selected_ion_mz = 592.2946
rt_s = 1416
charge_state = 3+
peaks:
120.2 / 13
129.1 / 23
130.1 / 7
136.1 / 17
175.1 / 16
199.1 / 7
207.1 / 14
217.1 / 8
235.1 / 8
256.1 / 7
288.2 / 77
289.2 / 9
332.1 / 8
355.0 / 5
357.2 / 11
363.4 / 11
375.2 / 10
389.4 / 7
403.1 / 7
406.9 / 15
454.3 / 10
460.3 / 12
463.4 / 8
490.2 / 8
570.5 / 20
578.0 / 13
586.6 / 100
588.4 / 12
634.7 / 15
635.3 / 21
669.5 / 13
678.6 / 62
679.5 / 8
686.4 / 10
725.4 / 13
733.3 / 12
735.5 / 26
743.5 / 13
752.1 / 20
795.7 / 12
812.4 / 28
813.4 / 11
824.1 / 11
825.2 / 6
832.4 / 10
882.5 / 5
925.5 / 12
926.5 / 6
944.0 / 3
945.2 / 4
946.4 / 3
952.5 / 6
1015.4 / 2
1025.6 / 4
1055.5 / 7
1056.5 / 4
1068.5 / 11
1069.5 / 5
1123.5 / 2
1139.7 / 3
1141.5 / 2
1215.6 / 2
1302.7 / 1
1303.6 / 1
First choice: QGSFSEDVISHKGDLR
Certainty: confident
Close rivals: none
PTMs: none
Calculated monoisotopic mass: 1773.8646 Da
Organism: Mus musculus
Observed mass: 1773.862 Da
Order taken from the database: D7-V8, G13-D14
Ions assigned:
  120.2 F immonium
  175.1 y1
  256.1 b3-NH3
  288.2 y2
  363.4 y6++
  406.9 y7++
  454.3 y8-H2O++
  460.3 y4
  463.4 y8++
  490.2 b5-NH3
  570.5 y10++
  586.6 p-H2O+++
  588.4 y5
  634.7 y11++
  669.5 y12-H2O++
  678.6 y12++
  725.4 y6
  733.3 b7-H2O
  735.5 b14-H2O++
  752.1 y13++
  795.7 y14++
  812.4 y7
  813.4 y7 isotope
  824.1 y15++
  832.4 b8-H2O
  925.5 y8
  926.5 y8 isotope
  1139.7 y10

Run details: Biological source: Mus musculus. The study examines the order of chromatin and transcription changes during X chromosome loss of activity, induced by doxycycline-driven Xist expression in female mouse embryonic stem cells. To find HDAC3 interaction partners, anti-FLAG immunoprecipitations from endogenously 3xFLAG-tagged HDAC3 cells were compared with untagged parental cells by label-free mass spectrometry, in five replicates each. Sample conditions: strain: TX1072 female embryonic stem cell line or derived clone; material: embryonic stem cell nuclear extract; extract: anti-FLAG immunoprecipitation, on-bead digest. The peptides come from proteins digested with trypsin. MS/MS on Orbitrap Fusion, fragmentation by HCD. Fragments were measured at unit resolution, so match them within 0.5 m/z.